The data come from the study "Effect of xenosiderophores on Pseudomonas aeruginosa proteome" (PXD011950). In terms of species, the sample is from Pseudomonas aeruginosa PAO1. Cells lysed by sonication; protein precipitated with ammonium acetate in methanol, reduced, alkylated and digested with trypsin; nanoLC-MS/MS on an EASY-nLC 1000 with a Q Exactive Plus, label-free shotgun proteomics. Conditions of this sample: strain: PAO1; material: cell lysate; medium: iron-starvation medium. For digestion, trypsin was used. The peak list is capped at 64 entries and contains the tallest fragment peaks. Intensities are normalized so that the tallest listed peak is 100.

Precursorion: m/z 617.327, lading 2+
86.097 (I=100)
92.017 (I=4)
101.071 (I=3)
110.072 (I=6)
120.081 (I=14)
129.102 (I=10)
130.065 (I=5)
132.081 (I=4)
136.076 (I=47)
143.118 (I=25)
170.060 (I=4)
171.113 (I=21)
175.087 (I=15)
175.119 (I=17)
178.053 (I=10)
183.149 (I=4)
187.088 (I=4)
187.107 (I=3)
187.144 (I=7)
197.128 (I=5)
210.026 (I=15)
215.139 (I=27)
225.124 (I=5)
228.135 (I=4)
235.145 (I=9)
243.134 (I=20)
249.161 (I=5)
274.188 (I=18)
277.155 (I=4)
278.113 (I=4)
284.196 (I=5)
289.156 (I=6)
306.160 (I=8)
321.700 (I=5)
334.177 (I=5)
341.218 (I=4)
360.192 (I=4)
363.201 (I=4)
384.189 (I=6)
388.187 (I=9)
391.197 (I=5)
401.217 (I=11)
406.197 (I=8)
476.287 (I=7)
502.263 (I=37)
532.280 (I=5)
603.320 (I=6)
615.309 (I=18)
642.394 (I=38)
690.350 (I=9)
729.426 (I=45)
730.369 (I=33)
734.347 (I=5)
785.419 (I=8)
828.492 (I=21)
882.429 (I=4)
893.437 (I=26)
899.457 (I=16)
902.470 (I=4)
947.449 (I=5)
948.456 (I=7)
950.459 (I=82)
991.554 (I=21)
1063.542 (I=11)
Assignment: GLIGYLDTPER
Est. probability: 0.99
Chemical formula: C55H88N14O18
Explained intensity: 49%
Bond coverage: 7 of 10
Protein match: PvdP (pvdP, Q9I188)
Position in protein: 93-103
Organism: Pseudomonas aeruginosa
Precursor neutral mass: 1232.639 Da
Fragment ions: Imm-L/I (86.097); y8 (950.459); Imm-Y (136.076); y4 (502.263); y6 (730.369); y7 (893.437); a2 (143.118); b2 (171.113); y1 (175.119); y3 (401.217); y9 (1063.542); y3-NH3 (384.189); internal YL-CO (249.161); internal IGY (334.177); b3 (284.196); y9++ (532.280); b4 (341.218); internal YL (277.155)